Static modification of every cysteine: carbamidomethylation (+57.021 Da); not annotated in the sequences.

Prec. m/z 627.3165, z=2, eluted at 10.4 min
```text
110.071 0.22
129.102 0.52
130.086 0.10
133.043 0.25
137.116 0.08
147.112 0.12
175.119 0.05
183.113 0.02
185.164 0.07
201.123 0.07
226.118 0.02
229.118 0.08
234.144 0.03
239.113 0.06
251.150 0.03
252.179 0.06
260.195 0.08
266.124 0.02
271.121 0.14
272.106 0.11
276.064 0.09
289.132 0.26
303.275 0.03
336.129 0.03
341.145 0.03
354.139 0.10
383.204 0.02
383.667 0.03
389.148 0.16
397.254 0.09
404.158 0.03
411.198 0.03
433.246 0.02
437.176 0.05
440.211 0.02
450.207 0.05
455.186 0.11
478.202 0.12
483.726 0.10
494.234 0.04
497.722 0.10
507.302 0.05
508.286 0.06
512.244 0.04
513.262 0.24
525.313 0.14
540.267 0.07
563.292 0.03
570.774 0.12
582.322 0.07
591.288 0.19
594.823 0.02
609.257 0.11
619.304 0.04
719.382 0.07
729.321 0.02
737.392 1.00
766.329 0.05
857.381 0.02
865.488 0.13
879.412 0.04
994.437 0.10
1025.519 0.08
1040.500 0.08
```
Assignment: LDCKPDQHLK 99%
PTMs: only the fixed ones
Calculated monoisotopic mass: 1252.6234 Da
Precursor error: -4.0 ppm
Organism: Homo sapiens
Peak assignments: y6 737.392; y1-H2O 129.102; int(CK) 289.132; immonium C(cam) 133.043; y8^2+ 513.262; immonium H 110.071; int(PDQHL) 591.288; b3 389.148; y4 525.313; y7 865.488; int(PDQH) 478.202; y9^2+ 570.774; y1 147.112; b8 994.437; b8^2+ 497.722; y1-NH3 130.086; int(DC) 276.064; y3 397.254; y8 1025.519; y2 260.195; b2 229.118; y6-H2O 719.382; a2 201.123; y4-NH3 508.286; y4-H2O 507.302; int(DQHL) 494.234; int(DCK) 404.158; int(HL) 251.150; int(PDQ) 341.145; b6 729.321; b7 857.381; y7^2+ 433.246; int(QH) 266.124

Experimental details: Sample from Homo sapiens. Sample details: strain: HEK293; material: cells; extract: total proteome; method: SILAC labelling; fraction: 01. The sample was digested using trypsin. Fragmentation was done with HCD.